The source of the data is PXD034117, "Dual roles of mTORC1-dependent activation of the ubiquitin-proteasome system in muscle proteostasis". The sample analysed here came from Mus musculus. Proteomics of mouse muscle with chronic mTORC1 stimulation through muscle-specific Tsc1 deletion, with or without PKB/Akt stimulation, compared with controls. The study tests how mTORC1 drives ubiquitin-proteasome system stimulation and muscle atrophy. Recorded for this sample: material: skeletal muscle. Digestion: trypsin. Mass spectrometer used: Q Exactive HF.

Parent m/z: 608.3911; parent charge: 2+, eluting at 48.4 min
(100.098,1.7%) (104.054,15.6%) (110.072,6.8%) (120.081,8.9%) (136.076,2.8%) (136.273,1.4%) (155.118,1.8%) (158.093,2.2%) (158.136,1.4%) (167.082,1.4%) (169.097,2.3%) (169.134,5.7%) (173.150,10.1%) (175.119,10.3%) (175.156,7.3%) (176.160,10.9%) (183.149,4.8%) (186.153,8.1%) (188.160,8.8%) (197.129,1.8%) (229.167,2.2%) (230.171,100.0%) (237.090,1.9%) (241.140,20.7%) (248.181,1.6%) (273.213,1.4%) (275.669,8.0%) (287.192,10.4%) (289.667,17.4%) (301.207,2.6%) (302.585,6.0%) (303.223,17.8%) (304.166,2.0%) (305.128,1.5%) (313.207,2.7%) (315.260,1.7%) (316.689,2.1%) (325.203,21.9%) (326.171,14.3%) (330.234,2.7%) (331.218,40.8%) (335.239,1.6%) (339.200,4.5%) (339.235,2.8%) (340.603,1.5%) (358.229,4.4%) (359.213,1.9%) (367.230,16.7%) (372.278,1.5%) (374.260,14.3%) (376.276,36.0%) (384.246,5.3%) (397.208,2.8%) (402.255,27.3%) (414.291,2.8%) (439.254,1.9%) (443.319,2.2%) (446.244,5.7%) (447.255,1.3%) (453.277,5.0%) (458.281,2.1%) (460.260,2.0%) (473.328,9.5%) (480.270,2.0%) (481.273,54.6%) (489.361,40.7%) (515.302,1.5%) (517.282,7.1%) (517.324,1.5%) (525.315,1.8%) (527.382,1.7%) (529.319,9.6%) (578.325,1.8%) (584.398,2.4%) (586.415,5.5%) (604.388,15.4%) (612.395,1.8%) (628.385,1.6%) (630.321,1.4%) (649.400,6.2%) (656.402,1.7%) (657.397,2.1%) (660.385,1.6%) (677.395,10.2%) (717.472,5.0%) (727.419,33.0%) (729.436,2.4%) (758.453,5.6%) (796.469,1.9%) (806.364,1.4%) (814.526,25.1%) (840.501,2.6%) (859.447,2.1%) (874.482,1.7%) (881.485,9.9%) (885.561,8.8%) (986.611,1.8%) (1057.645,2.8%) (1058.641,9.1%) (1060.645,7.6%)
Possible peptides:
  [TMT6plex]-TAPLDLK[TMT6plex] (0.99)
PTMs: a TMT 6/10/11-plex tag on the N-terminus and a TMT 6/10/11-plex tag on K7
Monoisotopic mass: 1214.7640 Da
Bonds covered: 6 of 6
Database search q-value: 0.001
From protein: Histamine N-methyltransferase (Hnmt, Q91VF2)
Location: 254-260
Measured neutral mass: 1214.768 Da
Marked peaks:
  376.28 y1
  489.36 y2
  604.39 y3
  717.47 y4
  814.53 y5
  885.56 y6
  331.22 b1
  402.26 b2
  612.40 b4
  727.42 b5
  840.50 b6
  384.25 b2-18
  303.22 a1
  374.26 a2
  584.40 a4
  326.17 int. PLD
  397.21 int. APLD
  439.25 int. PLDL
  230.17 intact tag